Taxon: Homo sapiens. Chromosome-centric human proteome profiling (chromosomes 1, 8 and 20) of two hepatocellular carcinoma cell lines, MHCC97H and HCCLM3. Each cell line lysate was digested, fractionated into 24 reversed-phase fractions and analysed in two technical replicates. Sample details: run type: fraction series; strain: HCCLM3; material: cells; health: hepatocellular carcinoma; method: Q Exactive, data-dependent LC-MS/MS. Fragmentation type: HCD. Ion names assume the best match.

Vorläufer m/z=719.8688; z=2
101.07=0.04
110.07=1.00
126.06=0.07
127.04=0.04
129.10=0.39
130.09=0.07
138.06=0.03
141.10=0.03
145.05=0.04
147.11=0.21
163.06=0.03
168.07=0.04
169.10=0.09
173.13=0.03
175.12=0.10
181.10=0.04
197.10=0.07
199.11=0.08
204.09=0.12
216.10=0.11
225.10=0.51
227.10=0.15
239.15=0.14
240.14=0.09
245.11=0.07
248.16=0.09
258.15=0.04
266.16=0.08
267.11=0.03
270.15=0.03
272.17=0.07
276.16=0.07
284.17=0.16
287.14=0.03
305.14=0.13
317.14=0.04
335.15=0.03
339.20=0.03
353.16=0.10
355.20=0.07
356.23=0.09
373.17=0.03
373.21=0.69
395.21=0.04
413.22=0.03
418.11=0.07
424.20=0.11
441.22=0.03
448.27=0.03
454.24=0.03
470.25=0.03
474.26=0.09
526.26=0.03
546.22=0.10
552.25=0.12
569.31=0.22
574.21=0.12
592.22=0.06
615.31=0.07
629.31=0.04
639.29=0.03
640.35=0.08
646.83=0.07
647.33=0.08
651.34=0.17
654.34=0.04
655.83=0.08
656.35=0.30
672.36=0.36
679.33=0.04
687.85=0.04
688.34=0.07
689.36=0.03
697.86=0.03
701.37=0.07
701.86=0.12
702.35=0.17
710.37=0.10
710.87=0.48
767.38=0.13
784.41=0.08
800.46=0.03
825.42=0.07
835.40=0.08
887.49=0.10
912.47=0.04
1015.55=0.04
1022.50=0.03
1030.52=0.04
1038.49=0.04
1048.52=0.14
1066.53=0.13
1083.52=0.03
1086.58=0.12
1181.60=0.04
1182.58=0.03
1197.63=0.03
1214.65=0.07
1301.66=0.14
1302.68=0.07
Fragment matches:
101.07 imm Q
110.07 imm H
129.10 y1-H2O
130.09 y1-NH3
147.11 y1
181.10 internal PT-H2O
197.10 a2
199.11 internal PT
216.10 internal SQ
225.10 b2
227.10 internal PE
258.15 y2-H2O
276.16 y2
287.14 internal SQA
335.15 b3-H2O
353.16 b3
355.20 y3-H2O
373.21 y3
424.20 b4
474.26 y4
552.25 b5
639.29 b6
646.83 b12²⁺
647.33 b12²⁺ 13C
651.34 y12²⁺
654.34 y6-H2O
672.36 y6
710.87 p-H2O²⁺
767.38 b7
800.46 y7
887.49 y8
1015.55 y9
1048.52 b10-H2O
1066.53 b10
1086.58 y10
1197.63 y11-NH3
1214.65 y11
1301.66 y12
Potential peptides:
  HSQAQSKPTTPEK (99%)
Modifications: none | Elemental formula: C60H99N19O22 | Precursor mass error: +1.3 ppm | Species: Homo sapiens | Stretches of unproven order: P8-T9